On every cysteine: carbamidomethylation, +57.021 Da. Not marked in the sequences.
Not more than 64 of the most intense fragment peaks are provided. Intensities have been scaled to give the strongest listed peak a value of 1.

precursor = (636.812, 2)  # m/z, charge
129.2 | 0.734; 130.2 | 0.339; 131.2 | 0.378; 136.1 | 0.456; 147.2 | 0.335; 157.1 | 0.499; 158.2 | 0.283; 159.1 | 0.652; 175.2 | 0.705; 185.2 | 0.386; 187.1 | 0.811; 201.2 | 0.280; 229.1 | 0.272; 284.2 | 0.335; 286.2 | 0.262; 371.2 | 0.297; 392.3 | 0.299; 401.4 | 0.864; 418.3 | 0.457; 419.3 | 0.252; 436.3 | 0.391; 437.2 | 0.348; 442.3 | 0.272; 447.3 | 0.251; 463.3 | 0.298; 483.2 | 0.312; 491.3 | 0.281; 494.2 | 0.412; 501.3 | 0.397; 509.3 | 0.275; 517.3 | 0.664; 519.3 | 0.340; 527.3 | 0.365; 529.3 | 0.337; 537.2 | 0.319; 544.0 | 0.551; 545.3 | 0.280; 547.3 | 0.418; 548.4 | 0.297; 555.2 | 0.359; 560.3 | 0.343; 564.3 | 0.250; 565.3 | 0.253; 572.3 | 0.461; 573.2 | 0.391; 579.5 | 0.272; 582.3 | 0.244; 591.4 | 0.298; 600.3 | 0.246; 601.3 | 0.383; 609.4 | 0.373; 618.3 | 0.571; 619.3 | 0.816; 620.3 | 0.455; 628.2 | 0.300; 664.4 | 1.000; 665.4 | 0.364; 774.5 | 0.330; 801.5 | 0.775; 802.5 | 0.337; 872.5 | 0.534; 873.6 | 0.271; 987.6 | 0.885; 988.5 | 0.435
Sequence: DAVDAHFVGWR
Assignment confidence: 0.99
Modifications: none; Monoisotopic mass: 1271.6047 Da; Explained intensity: 40%; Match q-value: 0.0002; Residues whose order the peaks leave open: G9-W10
Ion assignments:
y1	175.2
y3	418.3
y4	517.3
y5	664.4
y6	801.5
y7	872.5
y8	987.6
y9(2+)	544.0
y10(2+)	579.5
b2	187.1
b3	286.2
b6	609.4
y1-18	157.1
b6-18	591.4
y6(2+) or b4	401.4
parent-18(2+)	628.2
y5 M+1	665.4
y6 M+1	802.5
y7 M+1	873.6
y8 M+1	988.5

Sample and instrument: Sample organism: Trypanosoma brucei. Conditions of this sample: strain: procyclic form 29-13; material: mitochondrial extract; extract: streptavidin pulldown of biotinylated proteins; genotype: RESC6-TurboID, RESC14 RNAi. Enzyme: trypsin. Data were collected with HCD fragmentation on Orbitrap Fusion Lumos. Fragment tolerance: 0.5 m/z.